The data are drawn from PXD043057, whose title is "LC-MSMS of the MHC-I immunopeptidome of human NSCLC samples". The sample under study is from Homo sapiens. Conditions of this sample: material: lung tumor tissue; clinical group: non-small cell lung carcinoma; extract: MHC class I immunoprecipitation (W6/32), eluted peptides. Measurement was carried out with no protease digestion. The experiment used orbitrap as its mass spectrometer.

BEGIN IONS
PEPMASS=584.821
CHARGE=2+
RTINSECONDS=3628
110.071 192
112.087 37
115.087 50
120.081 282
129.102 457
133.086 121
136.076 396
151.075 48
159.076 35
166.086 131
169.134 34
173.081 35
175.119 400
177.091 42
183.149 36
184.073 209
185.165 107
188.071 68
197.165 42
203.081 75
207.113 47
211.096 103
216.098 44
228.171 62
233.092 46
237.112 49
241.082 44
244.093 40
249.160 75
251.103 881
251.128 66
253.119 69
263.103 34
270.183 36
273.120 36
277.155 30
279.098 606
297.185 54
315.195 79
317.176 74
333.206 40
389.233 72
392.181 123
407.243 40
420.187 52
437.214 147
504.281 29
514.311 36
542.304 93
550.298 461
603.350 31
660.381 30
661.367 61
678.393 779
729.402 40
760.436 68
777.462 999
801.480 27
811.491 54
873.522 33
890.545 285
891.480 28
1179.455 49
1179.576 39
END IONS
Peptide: DYIVKIFDR (prob. 99%)
Mods: none | Bond coverage: 6 of 8 | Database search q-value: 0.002 | Observed mass: 1167.627 Da | Order taken from the database: D1-Y2, F7-D8
Assigned peaks: 777.462 is y6 | 251.103 is a2 | 678.393 is y5 | 279.098 is b2 | 550.298 is y4 | 175.119 is y1 | 136.076 is imm Y | 890.545 is y7 | 120.081 is imm F | 437.214 is y3 | 392.181 is b3 | 249.160 is int YI-28 | 389.233 is y6^2+ | 760.436 is y6-17 | 228.171 is int VK | 661.367 is y5-17 | 420.187 is y3-17 | 112.087 is imm R-17 | 273.120 is y2-17 | 263.103 is int FD | 873.522 is y7-17 | 660.381 is y5-18 | 277.155 is int YI | 504.281 is int KIFD